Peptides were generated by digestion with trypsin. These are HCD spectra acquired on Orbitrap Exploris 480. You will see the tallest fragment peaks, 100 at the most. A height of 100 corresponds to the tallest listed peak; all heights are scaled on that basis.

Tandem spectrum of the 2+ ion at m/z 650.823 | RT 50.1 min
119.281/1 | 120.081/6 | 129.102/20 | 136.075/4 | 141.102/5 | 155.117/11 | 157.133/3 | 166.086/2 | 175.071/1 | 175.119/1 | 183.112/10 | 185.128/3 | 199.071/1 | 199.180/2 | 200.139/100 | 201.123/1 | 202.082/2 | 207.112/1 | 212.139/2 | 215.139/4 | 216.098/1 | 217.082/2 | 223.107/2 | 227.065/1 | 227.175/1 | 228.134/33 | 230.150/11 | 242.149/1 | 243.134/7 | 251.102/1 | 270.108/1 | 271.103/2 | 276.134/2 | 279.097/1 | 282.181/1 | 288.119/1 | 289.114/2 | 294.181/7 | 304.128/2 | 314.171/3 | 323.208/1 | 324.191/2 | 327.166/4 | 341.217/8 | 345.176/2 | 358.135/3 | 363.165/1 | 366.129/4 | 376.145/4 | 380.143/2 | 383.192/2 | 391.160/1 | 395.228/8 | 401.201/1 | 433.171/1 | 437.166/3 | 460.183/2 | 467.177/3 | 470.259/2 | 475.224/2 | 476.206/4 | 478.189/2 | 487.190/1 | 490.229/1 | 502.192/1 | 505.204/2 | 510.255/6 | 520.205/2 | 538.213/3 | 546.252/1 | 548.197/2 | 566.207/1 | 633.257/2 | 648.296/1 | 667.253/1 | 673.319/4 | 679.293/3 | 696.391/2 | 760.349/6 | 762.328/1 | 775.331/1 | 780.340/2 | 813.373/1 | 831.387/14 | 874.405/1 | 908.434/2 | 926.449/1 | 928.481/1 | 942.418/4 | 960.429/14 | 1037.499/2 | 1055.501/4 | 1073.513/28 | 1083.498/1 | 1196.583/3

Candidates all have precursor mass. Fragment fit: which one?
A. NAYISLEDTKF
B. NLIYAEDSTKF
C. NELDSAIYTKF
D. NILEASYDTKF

Pick D, NILEASYDTKF. How many b and y ions match? 4 for A, 7 for B, 3 for C and 12 for D.

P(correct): 0.99
Marked peaks: a2 200.139; b2 228.134; y9 1073.513; y8 960.429; y7 831.387; internal TK 230.150; y3 395.228; b3 341.217; y2 294.181; internal LE 243.134; y6 760.349; imm. F 120.081; y4 510.255; internal DTK-H2O 327.166; y8-H2O 942.418; internal LE-CO 215.139; y5 673.319; imm. Y 136.075; internal SYD 366.129; y9-H2O 1055.501; internal SYDT 467.177; internal ASYD 437.166; internal LEA 314.171; internal TK-H2O 212.139; internal YDT 380.143; y1 166.086; internal DT 217.082; internal IL-CO 199.180; internal DTK 345.176; b3-NH3 324.191; b4 470.259; internal SY-CO 223.107; internal SY 251.102; internal EAS-H2O 270.108; internal DT-H2O 199.071; y7-H2O 813.373; b3-H2O 323.208; internal LEAS 401.201; internal YD 279.097; internal EAS 288.119; internal IL 227.175